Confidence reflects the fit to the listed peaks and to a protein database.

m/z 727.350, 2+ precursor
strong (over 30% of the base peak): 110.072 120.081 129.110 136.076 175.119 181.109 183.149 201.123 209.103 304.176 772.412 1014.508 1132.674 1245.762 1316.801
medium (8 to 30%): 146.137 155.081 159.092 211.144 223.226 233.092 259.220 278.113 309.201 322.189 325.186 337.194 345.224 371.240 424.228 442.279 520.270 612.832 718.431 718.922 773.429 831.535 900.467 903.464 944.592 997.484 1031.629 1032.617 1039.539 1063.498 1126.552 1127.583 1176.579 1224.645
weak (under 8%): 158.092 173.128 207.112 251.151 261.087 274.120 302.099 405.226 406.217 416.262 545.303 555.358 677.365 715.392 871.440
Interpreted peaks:
- y1 +R, 175.119
- y3 +QI, 416.262
- y7, 903.464
- y8 +C(+57.02), 1063.498
- y9 +I, 1176.579
- b2 +YN, 278.113
- y1-NH3, 158.092
- b2-NH3, 261.087
- imm Y, 136.076
Candidate sequences: {"YNIC(+57.02)EQMVQIR": "75%"}

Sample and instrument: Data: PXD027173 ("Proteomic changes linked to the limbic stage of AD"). Biological source: Homo sapiens. The sample: material: brain tissue, entorhinal cortex; clinical group: Alzheimer's disease (Braak stage III-IV); extract: NAS-d3 chemical acetylation, unenriched peptides (global proteome and acetylome). Proteolytic enzyme: trypsin. Data were collected with HCD fragmentation on Q Exactive HF.